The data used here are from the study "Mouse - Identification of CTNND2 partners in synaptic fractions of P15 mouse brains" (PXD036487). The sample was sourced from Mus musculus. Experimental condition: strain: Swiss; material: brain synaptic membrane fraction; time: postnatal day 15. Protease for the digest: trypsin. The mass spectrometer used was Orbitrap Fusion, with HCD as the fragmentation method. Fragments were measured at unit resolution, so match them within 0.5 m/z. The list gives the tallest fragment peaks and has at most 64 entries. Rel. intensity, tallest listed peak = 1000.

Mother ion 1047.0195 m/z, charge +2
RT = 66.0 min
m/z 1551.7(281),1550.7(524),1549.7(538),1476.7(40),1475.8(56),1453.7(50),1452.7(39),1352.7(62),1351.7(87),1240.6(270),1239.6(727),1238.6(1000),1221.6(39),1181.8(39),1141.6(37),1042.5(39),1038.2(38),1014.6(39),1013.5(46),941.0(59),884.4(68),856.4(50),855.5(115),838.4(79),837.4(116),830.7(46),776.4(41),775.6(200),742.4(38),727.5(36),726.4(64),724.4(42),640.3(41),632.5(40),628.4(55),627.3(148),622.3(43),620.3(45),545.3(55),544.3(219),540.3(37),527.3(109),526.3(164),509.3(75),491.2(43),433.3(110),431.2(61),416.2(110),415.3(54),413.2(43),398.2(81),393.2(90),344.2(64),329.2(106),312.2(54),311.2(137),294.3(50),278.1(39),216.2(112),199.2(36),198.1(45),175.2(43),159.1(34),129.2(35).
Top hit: LSQSQPTLPQESAVSFSMR
Chance of being right: 99%
PTMs: none | Calculated mass: 2092.0259 Da | Precursor error: -0.7 ppm | Bonds covered: 14 of 18 | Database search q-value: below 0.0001 | Protein: A-kinase anchor protein SPHKAP (Sphkap, Q6NSW3) | Protein's organism: Mus musculus | Observed mass: 2092.024 Da
Marked peaks:
175.2  y1
311.2  b3-18
329.2  b3
393.2  y3
398.2  b4-18
416.2  b4
526.3  b5-18
540.3  y4
544.3  b5
545.3  b5 iso1
627.3  y5
628.4  y5 iso1
724.4  b7-18
726.4  y6
727.5  y6 iso1
742.4  b7
775.6  y14^2+
837.4  b8-18
855.5  b8
856.4  b8 iso1
884.4  y8
1013.5  y9
1038.2  parent-18^2+
1141.6  y10
1221.6  y11-17
1238.6  y11
1239.6  y11 iso1
1351.7  y12
1352.7  y12 iso1
1452.7  y13
1549.7  y14
1550.7  y14 iso1